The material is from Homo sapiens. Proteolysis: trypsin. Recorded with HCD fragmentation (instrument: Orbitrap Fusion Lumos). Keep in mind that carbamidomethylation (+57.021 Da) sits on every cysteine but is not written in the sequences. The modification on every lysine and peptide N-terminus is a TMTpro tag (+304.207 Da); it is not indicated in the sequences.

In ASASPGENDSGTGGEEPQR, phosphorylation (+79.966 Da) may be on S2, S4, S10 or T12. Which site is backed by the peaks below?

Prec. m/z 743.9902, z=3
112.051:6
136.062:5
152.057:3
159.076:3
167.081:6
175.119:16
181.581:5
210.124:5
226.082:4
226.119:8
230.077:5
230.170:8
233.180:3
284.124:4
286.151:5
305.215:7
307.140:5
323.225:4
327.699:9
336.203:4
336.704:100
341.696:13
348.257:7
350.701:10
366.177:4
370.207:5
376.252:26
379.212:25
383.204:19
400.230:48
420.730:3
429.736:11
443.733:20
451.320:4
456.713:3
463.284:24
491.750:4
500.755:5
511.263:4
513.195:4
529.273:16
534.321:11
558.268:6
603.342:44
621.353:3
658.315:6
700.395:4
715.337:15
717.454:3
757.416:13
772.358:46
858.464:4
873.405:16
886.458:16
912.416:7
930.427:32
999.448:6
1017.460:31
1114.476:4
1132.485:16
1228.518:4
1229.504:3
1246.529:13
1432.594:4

The site turns out to be S4: ASAS[+79.9663]PGENDSGTGGEEPQR. A fit to b2 at 463.284 and b3 at 534.321 is obtained with S4 and not with S2. Compatible with y10 at 1017.460, y11 at 1132.485 and y12 at 1246.529: S4. Not compatible: S10. When tested against y9 at 930.427, y10 at 1017.460 and y11 at 1132.485, the placement at S4 holds and the placement at T12 does not.

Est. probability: 0.99
Ions assigned:
| m/z | ion |
|---|---|
| 400.23 | y3 |
| 772.36 | y7 |
| 603.34 | b4-H3PO4 |
| 930.43 | y9 |
| 1017.46 | y10 |
| 376.25 | b1 |
| 463.28 | b2 |
| 383.20 | y3-NH3 |
| 175.12 | y1 |
| 529.27 | y4 |
| 1132.49 | y11 |
| 873.41 | y8 |
| 886.46 | b7-H3PO4 |
| 715.34 | y6 |
| 1246.53 | y12 |
| 757.42 | b6-H3PO4 |
| 534.32 | b3 |
| 226.12 | int. PQ |
| 348.26 | a1 |
| 912.42 | y9-H2O |
| 305.22 | whole tag |
| 658.32 | y5 |
| 999.45 | y10-H2O |
| 230.08 | int. ND |
| 286.15 | y2-NH3 |
| 1114.48 | y11-H2O |
| 1228.52 | y12-H2O |
| 1432.59 | y14 |
| 284.12 | int. PGE |
| 513.20 | int. PGEND |
| 700.40 | b5-H3PO4 |
| 511.26 | y4-H2O |
| 1229.50 | y12-NH3 |
| 456.71 | y9-H2O^2 |
| 159.08 | int. SA |